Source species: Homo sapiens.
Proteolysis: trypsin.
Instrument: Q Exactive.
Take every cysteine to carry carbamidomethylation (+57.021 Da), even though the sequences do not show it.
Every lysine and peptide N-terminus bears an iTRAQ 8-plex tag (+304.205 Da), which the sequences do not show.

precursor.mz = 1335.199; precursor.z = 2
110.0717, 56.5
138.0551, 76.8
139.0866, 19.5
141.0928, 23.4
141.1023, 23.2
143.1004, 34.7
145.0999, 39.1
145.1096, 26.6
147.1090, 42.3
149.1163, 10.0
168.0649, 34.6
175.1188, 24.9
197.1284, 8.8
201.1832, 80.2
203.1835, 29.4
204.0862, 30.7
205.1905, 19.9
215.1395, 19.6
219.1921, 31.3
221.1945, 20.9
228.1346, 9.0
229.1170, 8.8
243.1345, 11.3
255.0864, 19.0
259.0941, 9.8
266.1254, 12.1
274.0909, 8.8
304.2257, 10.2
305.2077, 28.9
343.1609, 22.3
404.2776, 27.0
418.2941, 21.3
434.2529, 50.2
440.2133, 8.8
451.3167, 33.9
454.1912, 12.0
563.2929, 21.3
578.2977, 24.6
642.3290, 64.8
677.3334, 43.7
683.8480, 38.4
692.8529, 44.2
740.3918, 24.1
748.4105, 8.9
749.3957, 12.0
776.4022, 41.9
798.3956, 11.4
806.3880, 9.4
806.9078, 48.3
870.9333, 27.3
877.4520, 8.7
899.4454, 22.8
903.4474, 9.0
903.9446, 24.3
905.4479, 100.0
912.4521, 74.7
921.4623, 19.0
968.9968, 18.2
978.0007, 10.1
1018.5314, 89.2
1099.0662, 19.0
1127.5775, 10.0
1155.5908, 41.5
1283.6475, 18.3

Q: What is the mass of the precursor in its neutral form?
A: Mass (neutral) 2668.383 Da, computed as (m/z − 1.00728) × 2.

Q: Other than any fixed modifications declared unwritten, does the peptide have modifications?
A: Modifications to report: none.

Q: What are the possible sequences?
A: EENVEIHQTLDQTLLELNNL
Posterior probability: 99%
Alternatives: -

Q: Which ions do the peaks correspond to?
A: H immonium at 110.07, int TL-H2O at 197.13, int TL at 215.14, y2-H2O at 228.13, y2-NH3 at 229.12, int EI at 243.13, int HQ at 266.13, y3-NH3 at 343.16, b1 at 434.25, b2 at 563.29, b3 at 677.33, b10-H2O^2 at 740.39, a4 at 748.41, b10^2 at 749.40, b4 at 776.40, b11-NH3^2 at 798.40, b11^2 at 806.91, b12^2 at 870.93, a5 at 877.45, b5 at 905.45, b13-H2O^2 at 912.45, b13^2 at 921.46, b14-H2O^2 at 969.00, b14^2 at 978.00, b6 at 1018.53, b16^2 at 1099.07, b7 at 1155.59, b8 at 1283.65